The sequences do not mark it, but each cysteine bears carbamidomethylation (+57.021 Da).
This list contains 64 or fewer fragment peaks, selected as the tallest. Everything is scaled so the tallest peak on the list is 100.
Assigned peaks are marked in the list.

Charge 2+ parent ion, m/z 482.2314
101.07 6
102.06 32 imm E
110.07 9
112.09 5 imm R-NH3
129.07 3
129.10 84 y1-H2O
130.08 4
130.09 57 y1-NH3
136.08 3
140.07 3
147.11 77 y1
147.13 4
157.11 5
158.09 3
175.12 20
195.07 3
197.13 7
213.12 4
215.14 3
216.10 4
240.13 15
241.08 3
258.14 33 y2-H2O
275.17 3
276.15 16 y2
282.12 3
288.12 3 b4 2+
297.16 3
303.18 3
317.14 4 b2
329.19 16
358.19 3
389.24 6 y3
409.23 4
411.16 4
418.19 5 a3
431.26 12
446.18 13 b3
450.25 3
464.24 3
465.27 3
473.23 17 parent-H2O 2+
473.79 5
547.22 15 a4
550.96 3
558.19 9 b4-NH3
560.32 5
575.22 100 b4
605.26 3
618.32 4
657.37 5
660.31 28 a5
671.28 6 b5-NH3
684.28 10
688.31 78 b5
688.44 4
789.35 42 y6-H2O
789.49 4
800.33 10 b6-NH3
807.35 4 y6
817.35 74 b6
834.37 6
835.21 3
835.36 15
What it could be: {"RCEELEK": 0.99}
PTMs: only the fixed ones
Molecular formula: C38H66N12O15S
Cleavages seen: 6 of 6
Observed mass: 962.448 Da
Residues the ladder does not order: none

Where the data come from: The sample was taken from Mus musculus. Experimental condition: genotype: wild type; material: bladder; extract: integral membrane fraction (carbonate-extracted); time: adult. Proteins were subjected to digestion with trypsin.